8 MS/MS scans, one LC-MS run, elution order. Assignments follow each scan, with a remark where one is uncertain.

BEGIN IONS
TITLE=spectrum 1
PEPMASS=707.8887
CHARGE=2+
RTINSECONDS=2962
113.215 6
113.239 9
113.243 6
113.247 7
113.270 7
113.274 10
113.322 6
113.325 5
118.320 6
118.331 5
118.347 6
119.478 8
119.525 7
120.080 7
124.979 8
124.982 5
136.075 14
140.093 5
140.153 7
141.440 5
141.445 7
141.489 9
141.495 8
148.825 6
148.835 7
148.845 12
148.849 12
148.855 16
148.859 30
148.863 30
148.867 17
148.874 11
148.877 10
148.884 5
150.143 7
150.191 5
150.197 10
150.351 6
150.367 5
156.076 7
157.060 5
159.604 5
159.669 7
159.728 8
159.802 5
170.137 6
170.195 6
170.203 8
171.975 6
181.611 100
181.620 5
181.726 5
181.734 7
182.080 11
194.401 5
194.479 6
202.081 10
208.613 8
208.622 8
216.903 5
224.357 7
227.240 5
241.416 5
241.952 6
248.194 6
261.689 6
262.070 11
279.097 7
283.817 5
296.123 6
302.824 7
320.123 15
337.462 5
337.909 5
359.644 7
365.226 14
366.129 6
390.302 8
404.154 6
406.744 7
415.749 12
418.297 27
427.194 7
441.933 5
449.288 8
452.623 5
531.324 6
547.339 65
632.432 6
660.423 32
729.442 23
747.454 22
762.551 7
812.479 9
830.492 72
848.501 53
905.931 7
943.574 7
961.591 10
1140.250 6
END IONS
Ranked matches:
1. [TMTpro]-IEISTIASNY - 0.99
Chemical formula: C57[13C]7H104N12[15N]2O21 | Calculated monoisotopic mass: 1413.7676 Da | Error: -3.4 ppm | Share of listed intensity explained: 33% | Bonds covered: 8 of 9 | Cleavage: one end was not made by the enzyme
Assigned peaks: 136.075: imm Y; 182.080: y1; 279.097: y2-NH3; 296.123: y2; 366.129: y3-NH3; 390.302: a1; 418.297: b1; 547.339: b2; 632.432: a3; 660.423: b3; 729.442: b4-H2O; 747.454: b4; 830.492: b5-H2O; 848.501: b5; 943.574: b6-H2O; 961.591: b6

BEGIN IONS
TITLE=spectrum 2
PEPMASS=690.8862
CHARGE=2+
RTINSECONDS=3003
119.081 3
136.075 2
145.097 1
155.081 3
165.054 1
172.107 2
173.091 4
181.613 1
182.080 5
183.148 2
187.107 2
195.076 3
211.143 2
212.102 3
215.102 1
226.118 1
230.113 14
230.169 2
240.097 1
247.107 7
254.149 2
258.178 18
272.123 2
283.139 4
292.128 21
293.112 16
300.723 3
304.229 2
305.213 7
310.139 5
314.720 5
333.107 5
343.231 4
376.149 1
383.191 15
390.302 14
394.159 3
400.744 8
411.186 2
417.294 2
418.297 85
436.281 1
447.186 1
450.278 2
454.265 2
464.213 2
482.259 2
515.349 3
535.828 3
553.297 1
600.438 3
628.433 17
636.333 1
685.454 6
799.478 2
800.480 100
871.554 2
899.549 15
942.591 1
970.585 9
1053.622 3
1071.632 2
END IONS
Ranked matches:
1. [TMTpro]-LPIGDVATQY - 0.99
Chemical formula: C57[13C]7H102N12[15N]2O19 | Calculated monoisotopic mass: 1379.7621 Da | Error: -3.1 ppm | Share of listed intensity explained: 81% | Bonds covered: 9 of 9 | Cleavage: one end was not made by the enzyme
Assigned peaks: 136.075: imm Y; 145.097: internal AT-CO; 155.081: internal AT-H2O; 173.091: internal AT; 182.080: y1; 183.148: internal PI-CO; 187.107: internal DV-CO; 211.143: internal PI; 212.102: internal TQ-H2O; 215.102: internal DV; 230.113: internal TQ; 272.123: internal GDV; 292.128: y2-H2O; 293.112: y2-NH3; 305.213: tag ion; 310.139: y2; 383.191: internal PIGD; 390.302: a1; 394.159: y3-NH3; 411.186: y3; 418.297: b1; 464.213: y4-H2O; 482.259: internal PIGDV; 515.349: b2; 553.297: internal PIGDVA; 600.438: a3; 628.433: b3; 685.454: b4; 800.480: b5; 871.554: a6; 899.549: b6; 942.591: a7; 970.585: b7; 1053.622: b8-H2O; 1071.632: b8

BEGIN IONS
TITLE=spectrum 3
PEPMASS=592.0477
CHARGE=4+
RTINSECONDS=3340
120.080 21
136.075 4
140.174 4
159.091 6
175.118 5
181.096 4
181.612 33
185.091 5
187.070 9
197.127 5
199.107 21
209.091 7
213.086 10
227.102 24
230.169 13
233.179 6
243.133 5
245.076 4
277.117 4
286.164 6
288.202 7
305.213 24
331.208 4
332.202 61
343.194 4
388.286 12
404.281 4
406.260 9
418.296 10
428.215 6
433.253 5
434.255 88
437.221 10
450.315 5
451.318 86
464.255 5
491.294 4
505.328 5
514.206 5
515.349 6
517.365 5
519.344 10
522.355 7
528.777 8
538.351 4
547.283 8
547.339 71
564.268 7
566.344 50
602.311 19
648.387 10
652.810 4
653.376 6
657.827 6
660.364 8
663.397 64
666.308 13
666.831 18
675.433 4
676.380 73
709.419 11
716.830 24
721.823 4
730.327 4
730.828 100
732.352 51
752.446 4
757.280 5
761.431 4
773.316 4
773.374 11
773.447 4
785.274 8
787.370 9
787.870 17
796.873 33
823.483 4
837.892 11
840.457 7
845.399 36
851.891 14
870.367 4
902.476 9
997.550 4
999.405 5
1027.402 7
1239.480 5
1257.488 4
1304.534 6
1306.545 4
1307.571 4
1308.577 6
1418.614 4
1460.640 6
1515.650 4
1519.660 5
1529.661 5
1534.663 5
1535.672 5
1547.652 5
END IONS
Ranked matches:
1. [TMTpro]-ELEPEMEFEIEPDK[TMTpro] with a sodium ion in place of a proton (+21.982 Da) (unlocalised) - 0.90
Assigned peaks: 120.080: imm F; 185.091: internal PD-CO; 199.107: internal EP-CO; 209.091: internal EP-H2O; 213.086: internal PD; 227.102: internal EP; 243.133: internal LE; 277.117: internal EF; 305.213: tag ion; 332.202: y3^2; 406.260: a1; 434.255: b1; 451.318: y1; 519.344: a2; 528.777: y6^2; 547.339: b2; 566.344: y2; 602.311: y7^2; 648.387: a3; 657.827: y8-H2O^2; 663.397: y3; 666.831: y8^2; 676.380: b3; 732.352: y9^2; 785.274: internal PEMEFE[Cation:Na]; 787.870: y10-H2O^2; 796.873: y10^2; 845.399: y11^2; 902.476: b5; 1460.640: b9

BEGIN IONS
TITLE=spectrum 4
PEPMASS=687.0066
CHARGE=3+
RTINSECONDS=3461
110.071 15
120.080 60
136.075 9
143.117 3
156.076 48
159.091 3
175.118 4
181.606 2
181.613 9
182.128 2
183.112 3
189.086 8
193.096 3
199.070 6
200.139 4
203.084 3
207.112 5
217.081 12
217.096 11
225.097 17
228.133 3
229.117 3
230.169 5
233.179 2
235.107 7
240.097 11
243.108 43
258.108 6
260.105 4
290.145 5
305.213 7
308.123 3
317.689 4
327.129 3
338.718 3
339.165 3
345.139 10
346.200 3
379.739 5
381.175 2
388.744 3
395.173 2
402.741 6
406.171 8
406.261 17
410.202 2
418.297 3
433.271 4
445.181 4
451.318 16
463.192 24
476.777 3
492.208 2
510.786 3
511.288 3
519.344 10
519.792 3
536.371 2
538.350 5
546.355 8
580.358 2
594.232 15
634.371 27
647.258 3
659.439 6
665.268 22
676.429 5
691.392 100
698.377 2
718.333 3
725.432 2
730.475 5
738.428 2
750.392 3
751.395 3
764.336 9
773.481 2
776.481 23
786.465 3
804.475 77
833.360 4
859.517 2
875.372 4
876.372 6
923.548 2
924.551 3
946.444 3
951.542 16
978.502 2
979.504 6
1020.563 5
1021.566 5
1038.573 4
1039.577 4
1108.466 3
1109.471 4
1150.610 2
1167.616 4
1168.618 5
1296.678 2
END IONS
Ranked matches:
1. [TMTpro]-TLDGIFSEQVAMGYSH - 0.99
Chemical formula: C85[13C]7H140N20[15N]2O29S | Calculated monoisotopic mass: 2058.0053 Da | Error: -3.5 ppm | Share of listed intensity explained: 78% | Bonds covered: 15 of 15 | Cleavage: one end was not made by the enzyme
Assigned peaks: 110.071: imm H; 120.080: imm F; 136.075: imm Y; 156.076: y1; 189.086: internal SE-CO; 199.070: internal SE-H2O; 200.139: internal QV-CO; 203.084: internal AM; 207.112: internal FS-CO; 217.081: internal SE; 217.096: internal FS-H2O; 225.097: y2-H2O; 228.133: internal QV; 229.117: internal LD; 235.107: internal FS; 240.097: internal EQ-H2O; 243.108: y2; 258.108: internal EQ; 260.105: internal AMG; 305.213: tag ion; 308.123: internal GYS; 327.129: internal SEQ-H2O; 345.139: internal SEQ; 406.171: y3; 406.261: b1; 445.181: y4-H2O; 463.192: y4; 492.208: internal FSEQ; 519.344: b2; 594.232: y5; 634.371: b3; 647.258: y6-H2O; 665.268: y6; 691.392: b4; 764.336: y7; 776.481: a5; 786.465: b5-H2O; 804.475: b5; 875.372: y8-NH3; 923.548: a6; 924.551: a6+i; 951.542: b6; 1020.563: b7-H2O; 1021.566: b7-H2O+i; 1038.573: b7; 1039.577: b7+i; 1108.466: y10; 1109.471: y10+i; 1167.616: b8; 1168.618: b8+i

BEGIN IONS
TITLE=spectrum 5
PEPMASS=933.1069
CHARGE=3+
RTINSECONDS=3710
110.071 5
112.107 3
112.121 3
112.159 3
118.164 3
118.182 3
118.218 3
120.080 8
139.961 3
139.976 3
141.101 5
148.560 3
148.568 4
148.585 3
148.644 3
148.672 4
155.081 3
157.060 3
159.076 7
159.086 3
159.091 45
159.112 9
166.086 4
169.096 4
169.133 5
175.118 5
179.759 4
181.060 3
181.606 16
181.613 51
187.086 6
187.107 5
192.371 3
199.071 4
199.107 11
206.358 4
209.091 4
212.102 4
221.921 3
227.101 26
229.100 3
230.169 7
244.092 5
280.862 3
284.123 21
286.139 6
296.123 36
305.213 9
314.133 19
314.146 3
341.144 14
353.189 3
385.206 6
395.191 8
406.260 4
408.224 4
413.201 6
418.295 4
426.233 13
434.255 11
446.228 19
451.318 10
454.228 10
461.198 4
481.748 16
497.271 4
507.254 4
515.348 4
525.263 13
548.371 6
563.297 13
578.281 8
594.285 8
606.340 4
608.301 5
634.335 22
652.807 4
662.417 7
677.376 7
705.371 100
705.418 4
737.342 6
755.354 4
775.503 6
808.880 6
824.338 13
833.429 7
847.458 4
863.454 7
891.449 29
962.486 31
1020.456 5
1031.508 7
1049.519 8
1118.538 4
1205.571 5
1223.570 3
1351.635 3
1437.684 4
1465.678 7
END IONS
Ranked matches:
1. [TMTpro]-EEAAWASSSAGNPADGLATEPESVF - 0.70
2. [TMTpro]-EEAAWASSSAGNPAGDLATEPESVF - 0.30
Two adjacent residues could be the other way round.
Assigned peaks (first sequence): 120.080: imm F; 159.091: imm W; 166.086: y1; 244.092: internal ADG; 284.123: internal PAD; 286.139: internal DGL; 296.123: internal PES-H2O; 305.213: tag ion; 314.133: internal PES; 341.144: internal PADG; 406.260: a1; 413.201: internal PESV; 434.255: b1; 454.228: internal PADGL; 525.263: internal PADGLA; 563.297: b2; 578.281: y5; 606.340: a3; 634.335: b3; 677.376: a4; 705.371: b4; 863.454: a5; 891.449: b5; 962.486: b6; 1031.508: b7-H2O; 1049.519: b7; 1118.538: b8-H2O; 1205.571: b9-H2O; 1223.570: b9; 1351.635: b11; 1437.684: a12; 1465.678: b12

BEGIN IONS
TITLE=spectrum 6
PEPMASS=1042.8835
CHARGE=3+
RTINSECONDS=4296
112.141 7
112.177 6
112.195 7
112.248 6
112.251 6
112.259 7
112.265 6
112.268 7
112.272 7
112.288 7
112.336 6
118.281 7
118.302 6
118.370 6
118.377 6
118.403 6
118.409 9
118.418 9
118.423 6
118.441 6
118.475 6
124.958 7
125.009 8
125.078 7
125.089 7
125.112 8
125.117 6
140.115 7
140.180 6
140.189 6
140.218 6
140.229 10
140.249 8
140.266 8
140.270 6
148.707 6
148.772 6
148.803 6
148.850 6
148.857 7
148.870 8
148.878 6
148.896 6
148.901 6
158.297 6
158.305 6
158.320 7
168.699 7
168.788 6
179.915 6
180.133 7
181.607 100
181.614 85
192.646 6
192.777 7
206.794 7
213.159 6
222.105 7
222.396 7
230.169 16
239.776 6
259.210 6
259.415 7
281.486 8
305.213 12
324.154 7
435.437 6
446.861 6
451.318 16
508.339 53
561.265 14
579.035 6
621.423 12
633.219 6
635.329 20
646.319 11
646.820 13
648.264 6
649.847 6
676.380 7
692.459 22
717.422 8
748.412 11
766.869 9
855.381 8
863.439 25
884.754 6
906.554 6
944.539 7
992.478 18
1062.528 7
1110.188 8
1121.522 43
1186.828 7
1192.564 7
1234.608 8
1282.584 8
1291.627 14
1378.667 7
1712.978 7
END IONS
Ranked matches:
1. [TMTpro]-SQDLDEELGSTAAGEIVEADVAIGK[TMTpro] with an M+1 precursor - 0.99
Chemical formula: C121[13C]14H223N29[15N]4O50 | Calculated monoisotopic mass: 3124.6273 Da | Share of listed intensity explained: 26% | Bonds covered: 13 of 24
Assigned peaks: 305.213: tag ion; 451.318: y1; 508.339: y2; 621.423: y3; 635.329: b3; 692.459: y4; 748.412: b4; 863.439: b5; 906.554: y6; 992.478: b6; 1121.522: b7; 1234.608: b8; 1291.627: b9; 1378.667: b10

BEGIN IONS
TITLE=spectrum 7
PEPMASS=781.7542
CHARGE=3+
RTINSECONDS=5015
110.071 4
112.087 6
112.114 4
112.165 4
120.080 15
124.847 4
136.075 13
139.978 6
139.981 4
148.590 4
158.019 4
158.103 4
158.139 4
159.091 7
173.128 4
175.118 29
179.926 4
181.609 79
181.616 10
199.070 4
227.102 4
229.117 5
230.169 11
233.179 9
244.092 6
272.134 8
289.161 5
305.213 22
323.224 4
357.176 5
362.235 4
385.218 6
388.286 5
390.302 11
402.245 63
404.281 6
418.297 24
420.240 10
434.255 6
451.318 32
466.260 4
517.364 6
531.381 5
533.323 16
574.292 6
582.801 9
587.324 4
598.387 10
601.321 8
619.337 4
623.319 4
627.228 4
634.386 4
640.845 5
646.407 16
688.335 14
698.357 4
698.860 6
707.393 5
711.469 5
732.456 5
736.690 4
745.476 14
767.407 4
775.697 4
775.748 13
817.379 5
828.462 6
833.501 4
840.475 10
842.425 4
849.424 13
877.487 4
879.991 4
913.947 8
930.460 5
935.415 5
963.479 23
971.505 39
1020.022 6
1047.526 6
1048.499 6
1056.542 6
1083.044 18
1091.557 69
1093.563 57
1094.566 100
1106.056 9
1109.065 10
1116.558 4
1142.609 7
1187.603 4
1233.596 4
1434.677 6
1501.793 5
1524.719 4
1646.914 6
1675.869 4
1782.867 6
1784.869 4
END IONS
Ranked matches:
1. [TMTpro]-IVEVFGTEVLLENGDINR + a sodium ion in place of a proton (+21.982 Da) (site open) - 0.90
Assigned peaks: 112.087: imm R-NH3; 120.080: imm F; 175.118: y1; 272.134: y2-NH3; 289.161: y2; 305.213: tag ion; 357.176: internal LEN; 385.218: y3-NH3; 390.302: a1; 402.245: y3; 418.297: b1; 517.364: b2; 574.292: y5; 646.407: b3; 688.335: y6; 745.476: b4; 775.748: precursor-H2O^3; 817.379: y7; 849.424: y15^2; 913.947: y16^2; 930.460: y8; 963.479: y17^2; 1142.609: y10; 1434.677: y13-NH3

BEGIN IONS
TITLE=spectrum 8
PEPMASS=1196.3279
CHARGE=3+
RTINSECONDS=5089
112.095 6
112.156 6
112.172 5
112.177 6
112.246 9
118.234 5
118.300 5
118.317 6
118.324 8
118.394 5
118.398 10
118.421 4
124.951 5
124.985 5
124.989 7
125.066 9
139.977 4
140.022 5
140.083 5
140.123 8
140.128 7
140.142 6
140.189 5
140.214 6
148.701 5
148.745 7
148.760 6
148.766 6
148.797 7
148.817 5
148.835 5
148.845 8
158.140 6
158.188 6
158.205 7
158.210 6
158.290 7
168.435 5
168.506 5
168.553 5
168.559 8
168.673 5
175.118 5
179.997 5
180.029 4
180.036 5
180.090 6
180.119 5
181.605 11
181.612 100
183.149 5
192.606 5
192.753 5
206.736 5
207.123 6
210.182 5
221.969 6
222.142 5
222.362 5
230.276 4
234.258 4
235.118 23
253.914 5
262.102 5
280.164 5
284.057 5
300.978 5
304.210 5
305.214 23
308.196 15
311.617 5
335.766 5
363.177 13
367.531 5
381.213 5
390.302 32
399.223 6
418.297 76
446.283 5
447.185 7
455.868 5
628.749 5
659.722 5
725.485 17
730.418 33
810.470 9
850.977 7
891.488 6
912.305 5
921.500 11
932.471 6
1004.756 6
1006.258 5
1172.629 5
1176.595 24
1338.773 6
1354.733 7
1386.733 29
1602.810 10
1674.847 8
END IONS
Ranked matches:
1. [TMTpro]-LPPLPSLTSQPHQVLASEPIPFSDLQQVSR with an M+1 precursor - 0.90
Chemical formula: C156[13C]7H262N40[15N]2O48 | Calculated monoisotopic mass: 3584.9527 Da | Share of listed intensity explained: 33% | Bonds covered: 9 of 29
Assigned peaks: 175.118: y1; 305.214: tag ion; 308.196: internal PPL; 363.177: internal QPH; 390.302: a1; 399.223: internal PSLT; 418.297: b1; 447.185: internal PFSD; 725.485: b4; 730.418: y6; 850.977: b13^2; 932.471: y8; 1176.595: y10; 1386.733: y12; 1602.810: y14

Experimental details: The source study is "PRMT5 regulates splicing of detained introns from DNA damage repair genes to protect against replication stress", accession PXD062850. Taxon: Homo sapiens. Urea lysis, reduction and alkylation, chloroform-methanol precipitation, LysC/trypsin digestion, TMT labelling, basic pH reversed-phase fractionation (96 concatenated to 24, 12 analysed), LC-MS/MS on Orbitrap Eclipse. The enzyme used for digestion was trypsin. Fragmentation was carried out by HCD, with Orbitrap Eclipse as the instrument.